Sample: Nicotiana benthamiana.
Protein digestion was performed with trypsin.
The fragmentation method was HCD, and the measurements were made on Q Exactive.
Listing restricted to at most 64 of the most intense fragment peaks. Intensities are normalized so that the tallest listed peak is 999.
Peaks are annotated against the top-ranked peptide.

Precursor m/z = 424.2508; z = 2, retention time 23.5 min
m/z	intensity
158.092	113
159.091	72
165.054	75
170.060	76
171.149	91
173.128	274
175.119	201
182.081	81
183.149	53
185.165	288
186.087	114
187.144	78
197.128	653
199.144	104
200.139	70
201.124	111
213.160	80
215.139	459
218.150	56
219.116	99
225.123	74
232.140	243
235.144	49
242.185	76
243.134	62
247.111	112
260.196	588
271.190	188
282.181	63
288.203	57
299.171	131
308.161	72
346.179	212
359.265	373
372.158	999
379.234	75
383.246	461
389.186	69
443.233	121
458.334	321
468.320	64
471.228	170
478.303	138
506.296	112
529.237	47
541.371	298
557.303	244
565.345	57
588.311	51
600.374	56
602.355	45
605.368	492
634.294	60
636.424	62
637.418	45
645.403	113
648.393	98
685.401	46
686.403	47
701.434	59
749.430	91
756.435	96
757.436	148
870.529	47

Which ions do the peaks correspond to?
* 260.196 = y2 +LK
* 359.265 = y3 +V
* 458.334 = y4 +V
* 605.368 = y5 +M(+15.99)
* 243.134 = b2 +EI
* 588.311 = b5 +M(+15.99)VV
* 242.185 = y2-H2O
* 541.371 = y5-CH4SO
* 225.123 = b2-H2O
* 372.158 = b3-H2O
* 471.228 = b4-H2O
* 215.139 = a2
* 346.179 = M(+15.99)VV internal

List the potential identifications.
EIM(+15.99)VVLK
Assignment confidence: firm, 99%

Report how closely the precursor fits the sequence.
Since the calculated m/z is 424.2515, the error works out to -1.7 ppm.

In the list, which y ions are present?
y2, y3, y4 and y5.

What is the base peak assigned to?
The annotation at m/z 372.158 is b3-H2O, which stands for the first 3 residues (EIM), charge 1+ after loss of water.

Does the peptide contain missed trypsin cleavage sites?
Zero missed sites.